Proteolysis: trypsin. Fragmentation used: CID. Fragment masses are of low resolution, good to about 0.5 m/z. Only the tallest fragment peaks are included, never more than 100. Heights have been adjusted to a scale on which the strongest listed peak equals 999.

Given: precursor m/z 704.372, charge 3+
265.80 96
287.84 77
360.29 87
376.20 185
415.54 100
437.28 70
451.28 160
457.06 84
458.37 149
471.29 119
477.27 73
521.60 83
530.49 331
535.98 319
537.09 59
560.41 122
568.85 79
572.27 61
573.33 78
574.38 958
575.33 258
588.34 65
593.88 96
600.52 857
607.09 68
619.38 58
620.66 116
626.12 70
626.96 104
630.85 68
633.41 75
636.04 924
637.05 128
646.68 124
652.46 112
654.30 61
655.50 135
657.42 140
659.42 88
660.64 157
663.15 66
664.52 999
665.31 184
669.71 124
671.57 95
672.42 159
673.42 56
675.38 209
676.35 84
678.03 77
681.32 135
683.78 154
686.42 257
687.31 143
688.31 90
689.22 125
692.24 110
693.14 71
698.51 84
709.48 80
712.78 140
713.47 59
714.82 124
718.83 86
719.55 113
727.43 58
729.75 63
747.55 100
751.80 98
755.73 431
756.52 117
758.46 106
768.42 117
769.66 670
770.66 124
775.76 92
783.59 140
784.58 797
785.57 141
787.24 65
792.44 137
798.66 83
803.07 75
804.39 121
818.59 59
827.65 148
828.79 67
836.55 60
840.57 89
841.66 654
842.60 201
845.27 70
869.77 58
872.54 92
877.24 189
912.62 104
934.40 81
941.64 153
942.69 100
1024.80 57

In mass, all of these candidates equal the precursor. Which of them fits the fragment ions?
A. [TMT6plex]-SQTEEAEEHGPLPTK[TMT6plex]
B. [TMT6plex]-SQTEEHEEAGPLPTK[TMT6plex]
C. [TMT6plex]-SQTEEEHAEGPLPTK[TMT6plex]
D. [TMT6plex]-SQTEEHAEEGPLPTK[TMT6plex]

Final answer: B, [TMT6plex]-SQTEEHEEAGPLPTK[TMT6plex]. Counting the matched b and y ions gives 16 for A, 23 for B, 18 for C and 18 for D.

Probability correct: 0.99
Peak annotations:
m/z 664.52: b10^2+
m/z 574.38: y3
m/z 636.04: b9^2+
m/z 600.52: b8^2+
m/z 784.58: y5
m/z 769.66: b12^2+
m/z 841.66: y6
m/z 535.98: b7^2+
m/z 575.33: y3 isotope
m/z 675.38: b4
m/z 842.60: y6 isotope
m/z 376.20: y1
m/z 785.57: y5 isotope
m/z 712.78: b11^2+
m/z 783.59: y12^2+
m/z 804.39: b5
m/z 471.29: b6^2+
m/z 912.62: y7
m/z 718.83: y11^2+
m/z 698.51: p-H2O^3+
m/z 457.06: y7^2+
m/z 676.35: b4 isotope
m/z 521.60: y8^2+
m/z 287.84: y3^2+
m/z 477.27: y2
m/z 654.30: y10^2+